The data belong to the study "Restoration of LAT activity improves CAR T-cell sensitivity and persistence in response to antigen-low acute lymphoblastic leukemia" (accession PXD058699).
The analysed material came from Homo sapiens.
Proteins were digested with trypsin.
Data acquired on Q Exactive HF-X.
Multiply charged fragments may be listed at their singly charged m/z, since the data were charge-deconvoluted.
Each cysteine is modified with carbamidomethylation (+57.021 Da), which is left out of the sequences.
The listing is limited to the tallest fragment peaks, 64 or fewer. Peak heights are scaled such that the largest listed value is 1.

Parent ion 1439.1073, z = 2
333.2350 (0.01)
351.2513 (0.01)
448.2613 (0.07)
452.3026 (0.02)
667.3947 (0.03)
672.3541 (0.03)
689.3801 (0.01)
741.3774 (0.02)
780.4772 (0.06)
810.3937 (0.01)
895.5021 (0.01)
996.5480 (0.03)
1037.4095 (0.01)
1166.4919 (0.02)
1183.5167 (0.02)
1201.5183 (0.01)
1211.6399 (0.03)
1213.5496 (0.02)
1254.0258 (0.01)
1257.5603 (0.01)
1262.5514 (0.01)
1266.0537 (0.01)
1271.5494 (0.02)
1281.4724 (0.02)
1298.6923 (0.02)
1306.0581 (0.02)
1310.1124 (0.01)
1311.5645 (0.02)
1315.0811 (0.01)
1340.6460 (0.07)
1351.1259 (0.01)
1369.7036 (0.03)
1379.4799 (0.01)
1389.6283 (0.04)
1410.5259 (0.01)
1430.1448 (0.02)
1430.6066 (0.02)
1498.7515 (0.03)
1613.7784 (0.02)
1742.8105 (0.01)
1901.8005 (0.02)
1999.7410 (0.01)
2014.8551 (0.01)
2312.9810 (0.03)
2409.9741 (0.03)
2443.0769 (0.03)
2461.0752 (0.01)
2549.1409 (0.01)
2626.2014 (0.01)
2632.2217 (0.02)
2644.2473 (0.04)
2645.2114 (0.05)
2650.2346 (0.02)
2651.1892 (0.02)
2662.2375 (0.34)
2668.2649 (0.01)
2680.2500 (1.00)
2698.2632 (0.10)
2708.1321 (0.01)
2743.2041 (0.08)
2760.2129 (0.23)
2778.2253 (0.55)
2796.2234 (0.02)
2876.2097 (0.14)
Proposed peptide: GLR[+6.0201]DSHS[+79.9663]S[+79.9663]EEDEASSQTDLSQTISK[+4.0251]
Match confidence: 0.90
Not ruled out: GLR[+6.0201]DS[+79.9663]HSS[+79.9663]EEDEASSQTDLSQTISK[+4.0251] (confidence 0.10)
Positional isomers that this scan does not fully resolve.
Modified residues: a heavy SILAC label on R3, phosphorylation on S7, phosphorylation on S8 and a SILAC label on K25
Molecular formula: C101[13C]6H173[2H]4N33O55P2
Monoisotopic mass: 2876.1995 Da
Mass error: +0.2 ppm
Share of listed intensity explained: 16%
Bond coverage: 15 of 24
Protein match: Torsin-1A-interacting protein 1 (TOR1AIP1, Q5JTV8)
Residues: 150-174
Protein's organism: Homo sapiens
Observed mass: 2876.200 Da
Peak identities, taking the likeliest candidate: 351.2513 [y3] | 452.3026 [y4] | 667.3947 [y6] | 780.4772 [y7] | 895.5021 [y8] | 996.5480 [y9] | 1211.6399 [y11] | 1298.6923 [y12] | 1369.7036 [y13] | 1498.7515 [y14] | 1613.7784 [y15] | 1742.8105 [y16] | 333.2350 [b3] | 448.2613 [b4] | 672.3541 [b6] | 1379.4799 [b11] | 1166.4919 [y21-H3PO4++] | 741.3774 [b7-H3PO4] | 1037.4095 [b9-H3PO4] | 1281.4724 [b11-H3PO4] | 1410.5259 [b12-H3PO4] | 1999.7410 [b18-H3PO4] | 1271.5494 [b23-H3PO4++] | 1430.6066 [prec-NH3++]